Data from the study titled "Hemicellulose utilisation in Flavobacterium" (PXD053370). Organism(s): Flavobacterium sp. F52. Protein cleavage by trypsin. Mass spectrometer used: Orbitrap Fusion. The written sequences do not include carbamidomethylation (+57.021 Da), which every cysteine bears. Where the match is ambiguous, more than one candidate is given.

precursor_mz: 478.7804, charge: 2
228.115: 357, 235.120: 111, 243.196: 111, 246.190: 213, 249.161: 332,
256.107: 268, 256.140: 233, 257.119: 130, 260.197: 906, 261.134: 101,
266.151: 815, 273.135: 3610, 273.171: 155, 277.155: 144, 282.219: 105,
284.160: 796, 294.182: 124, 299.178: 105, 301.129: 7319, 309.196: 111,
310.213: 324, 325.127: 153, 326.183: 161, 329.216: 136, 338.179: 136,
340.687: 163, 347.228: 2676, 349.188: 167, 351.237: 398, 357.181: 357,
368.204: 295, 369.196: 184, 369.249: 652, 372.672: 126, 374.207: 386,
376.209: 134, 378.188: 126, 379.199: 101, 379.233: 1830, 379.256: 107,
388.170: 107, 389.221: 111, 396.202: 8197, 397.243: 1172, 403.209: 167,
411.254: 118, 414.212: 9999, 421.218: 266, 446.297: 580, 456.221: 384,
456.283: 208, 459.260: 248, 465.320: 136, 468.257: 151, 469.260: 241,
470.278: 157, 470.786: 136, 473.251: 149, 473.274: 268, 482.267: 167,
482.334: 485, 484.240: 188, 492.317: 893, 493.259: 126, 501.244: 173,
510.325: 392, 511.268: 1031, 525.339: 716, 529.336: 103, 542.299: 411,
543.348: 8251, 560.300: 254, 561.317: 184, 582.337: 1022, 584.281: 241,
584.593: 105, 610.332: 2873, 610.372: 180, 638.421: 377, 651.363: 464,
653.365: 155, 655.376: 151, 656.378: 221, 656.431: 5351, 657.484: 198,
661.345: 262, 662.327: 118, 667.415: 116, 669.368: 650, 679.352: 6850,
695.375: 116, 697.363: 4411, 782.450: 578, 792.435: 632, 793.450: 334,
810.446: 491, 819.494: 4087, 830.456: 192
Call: HYLPVSLK, weak / HYLPVSIK, weak
These differ only by I and L, which have the same mass.
Annotated peaks for the first candidate:
- 414.212: b3
- 543.348: y5
- 396.202: b3-H2O
- 301.129: b2
- 679.352: b6-H2O
- 656.431: y6
- 697.363: b6
- 819.494: y7
- 273.135: a2
- 610.332: b5
- 347.228: y3
- 397.243: int LPVS
- 511.268: b4
- 582.337: a5
- 260.197: y2
- 266.151: int PVS-H2O
- 284.160: int PVS
- 525.339: y5-H2O
- 669.368: a6
- 792.435: b7-H2O
- 446.297: y4
- 782.450: a7
- 810.446: b7
- 374.207: int YLP
- 638.421: y6-H2O
- 249.161: int YL-CO
- 310.213: int LPV
- 473.274: int YLPV
- 256.140: b4^2
- 349.188: b6^2
- 277.155: int YL
- 329.216: y3-H2O
- 493.259: b4-H2O